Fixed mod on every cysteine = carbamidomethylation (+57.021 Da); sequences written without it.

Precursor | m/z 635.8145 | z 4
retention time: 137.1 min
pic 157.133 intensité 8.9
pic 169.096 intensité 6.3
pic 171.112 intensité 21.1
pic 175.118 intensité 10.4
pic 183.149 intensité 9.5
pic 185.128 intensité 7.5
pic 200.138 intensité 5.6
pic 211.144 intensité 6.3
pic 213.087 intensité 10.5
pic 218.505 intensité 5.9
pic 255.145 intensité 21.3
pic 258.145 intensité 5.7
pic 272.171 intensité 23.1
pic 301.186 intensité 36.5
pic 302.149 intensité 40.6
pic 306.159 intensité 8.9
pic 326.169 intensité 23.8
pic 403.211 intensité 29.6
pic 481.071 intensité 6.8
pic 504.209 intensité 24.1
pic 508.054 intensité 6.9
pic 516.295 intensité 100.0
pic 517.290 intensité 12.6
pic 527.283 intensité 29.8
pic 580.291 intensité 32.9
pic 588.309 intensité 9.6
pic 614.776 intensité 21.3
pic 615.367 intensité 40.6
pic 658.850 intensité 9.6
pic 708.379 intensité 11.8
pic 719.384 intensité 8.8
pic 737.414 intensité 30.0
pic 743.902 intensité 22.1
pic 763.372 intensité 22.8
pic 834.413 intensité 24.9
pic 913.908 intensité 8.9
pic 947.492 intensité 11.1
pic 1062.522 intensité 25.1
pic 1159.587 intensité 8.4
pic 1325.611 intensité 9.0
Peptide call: VASFPAHTPDHYPAYGDVVLMPR
ID confidence: strong
Alternative assignments: none close
Calculated mass: 2539.2318 Da | Share of listed intensity explained: 38% | Bond coverage: 8 of 22 | Protein match: Probable oxidoreductase (PA2491, Q9I0Z1) | Location: 86-108 | Neutral mass: 2539.229 Da | Order not shown by the fragments: V1-A2, F4-D17
Assigned peaks:
516.295: y4
615.367: y5
403.211: y3
504.209: int. PAYGD
272.171: y2
255.145: y2-NH3
171.112: b2
175.118: y1
913.908: b17++
258.145: b3

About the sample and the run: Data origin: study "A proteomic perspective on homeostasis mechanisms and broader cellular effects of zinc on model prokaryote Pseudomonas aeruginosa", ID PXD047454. Sample source (organism): Pseudomonas aeruginosa PAO1. Sample conditions: material: cells; medium: M9 minimal medium; time: 16 h (mid-log phase). Protease for the digest: trypsin. What were the spectra measured on? Q Exactive.